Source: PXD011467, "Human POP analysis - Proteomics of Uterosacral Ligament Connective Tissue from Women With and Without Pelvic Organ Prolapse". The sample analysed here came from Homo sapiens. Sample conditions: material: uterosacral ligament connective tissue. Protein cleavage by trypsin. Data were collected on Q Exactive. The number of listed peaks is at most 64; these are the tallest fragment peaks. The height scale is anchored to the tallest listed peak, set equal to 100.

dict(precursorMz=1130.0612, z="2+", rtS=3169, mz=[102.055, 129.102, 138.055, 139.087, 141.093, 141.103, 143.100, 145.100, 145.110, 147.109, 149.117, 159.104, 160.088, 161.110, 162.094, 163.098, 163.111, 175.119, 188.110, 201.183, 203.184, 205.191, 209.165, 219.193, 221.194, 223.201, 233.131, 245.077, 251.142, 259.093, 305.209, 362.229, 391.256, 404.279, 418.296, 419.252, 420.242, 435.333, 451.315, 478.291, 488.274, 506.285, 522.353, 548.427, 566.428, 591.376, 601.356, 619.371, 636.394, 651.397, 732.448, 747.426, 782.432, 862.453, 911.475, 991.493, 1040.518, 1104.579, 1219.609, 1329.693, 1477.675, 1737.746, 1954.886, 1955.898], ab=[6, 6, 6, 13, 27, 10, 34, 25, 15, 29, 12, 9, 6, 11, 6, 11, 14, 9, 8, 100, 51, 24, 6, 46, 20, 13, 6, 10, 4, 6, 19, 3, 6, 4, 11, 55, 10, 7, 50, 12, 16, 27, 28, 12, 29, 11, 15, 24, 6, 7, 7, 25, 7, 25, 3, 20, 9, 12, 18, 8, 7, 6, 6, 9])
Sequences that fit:
1. [iTRAQ8plex]-NSLQDQ[Deamidated]LDEEMEAK[iTRAQ8plex]	99%
PTMs: an iTRAQ 8-plex tag on the N-terminus, deamidation on Q6 and an iTRAQ 8-plex tag on K14
Molecular formula: C80[13C]14H155N23[15N]2O36S
Calculated monoisotopic mass: 2258.1198 Da
Precursor error: -5.3 ppm
Matched intensity: 38%
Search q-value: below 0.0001
Protein: Myosin-11 (MYH11, P35749)
Residues: 1346-1359
Organism: Homo sapiens
Assignments:
mz,ion
451.315,y1
522.353,y2
651.397,y3
782.432,y4
911.475,y5
1040.518,y6
419.252,b1
506.285,b2
619.371,b3
747.426,b4
862.453,b5
991.493,b6
1104.579,b7
1219.609,b8
1477.675,b10
488.274,b2-H2O
601.356,b3-H2O
391.256,a1
478.291,a2
591.376,a3
102.055,immonium E
305.209,tag ion